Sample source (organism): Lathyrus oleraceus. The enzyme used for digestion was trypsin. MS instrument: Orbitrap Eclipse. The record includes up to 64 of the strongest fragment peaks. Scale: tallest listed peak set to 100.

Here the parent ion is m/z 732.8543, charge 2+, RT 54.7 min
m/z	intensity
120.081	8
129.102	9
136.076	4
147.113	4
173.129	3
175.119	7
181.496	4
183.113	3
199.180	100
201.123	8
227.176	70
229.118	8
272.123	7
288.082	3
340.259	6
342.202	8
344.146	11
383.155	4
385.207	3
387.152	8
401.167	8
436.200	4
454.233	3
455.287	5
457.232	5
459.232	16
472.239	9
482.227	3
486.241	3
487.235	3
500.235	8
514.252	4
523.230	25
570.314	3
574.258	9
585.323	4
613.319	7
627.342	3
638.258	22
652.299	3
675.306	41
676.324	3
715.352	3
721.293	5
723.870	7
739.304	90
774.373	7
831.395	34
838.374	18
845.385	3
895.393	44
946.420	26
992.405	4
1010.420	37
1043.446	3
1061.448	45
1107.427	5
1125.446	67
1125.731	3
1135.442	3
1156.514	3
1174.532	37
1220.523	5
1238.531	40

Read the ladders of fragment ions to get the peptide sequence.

Precursor m/z 732.8543 at 2+ works out to 1463.694 Da neutral mass.

Take water plus a proton (19.018) as the start and read the y series from the C-terminus:
y1 175.119: +156.101 = R
y3 436.200: +261.081 = possibly C(+57.02) + T, or M(+15.99) + N (order not shown)
y4 523.230: +87.030 = S
y5 638.258: +115.028 = D
y6 739.304: +101.046 = T
y7 838.374: +99.070 = V
y8 895.393: +57.019 = G
y9 1010.420: +115.027 = D
y10 1125.446: +115.026 = D
y11 1238.531: +113.085 = L/I
What is left from the last y ion to MH+: 226.17 = possibly L/I + L/I

Here is the b series, read from the N-terminus and starting from a proton (1.007):
b2 227.176: +226.169 = possibly L/I + L/I
b3 340.259: +113.083 = L/I
b4 455.287: +115.028 = D
b5 570.314: +115.027 = D

So far the sequence reads [gap 226.169]LDDGVTDS[gap 261.081]R, with masses in place of the unread parts. Read L as L or I.

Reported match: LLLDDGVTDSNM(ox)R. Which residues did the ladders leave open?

- LL: calculated 226.168, observed 226.169
- NM(ox): calculated 261.078, observed 261.081
The peptide's calculated mass is 1463.693 Da.

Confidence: 0.99
Assigned peaks: 173.129 [int VT-CO] | 175.119 [y1] | 183.113 [int VT-H2O] | 199.180 [a2] | 201.123 [int VT] | 227.176 [b2] | 229.118 [int LD] | 272.123 [int DGV] | 288.082 [int DDG] | 340.259 [b3] | 342.202 [int LLD] | 344.146 [int LDD] | 387.152 [int DDGV] | 401.167 [int LDDG] | 436.200 [y3] | 455.287 [b4] | 457.232 [int LLDD] | 459.232 [y4-CH4SO] | 523.230 [y4] | 570.314 [b5] | 574.258 [y5-CH4SO] | 638.258 [y5] | 675.306 [y6-CH4SO] | 721.293 [y6-H2O] | 739.304 [y6] | 774.373 [y7-CH4SO] | 831.395 [y8-CH4SO] | 838.374 [y7] | 895.393 [y8] | 946.420 [y9-CH4SO] | 992.405 [y9-H2O] | 1010.420 [y9] | 1061.448 [y10-CH4SO] | 1125.446 [y10] | 1174.532 [y11-CH4SO] | 1220.523 [y11-H2O] | 1238.531 [y11]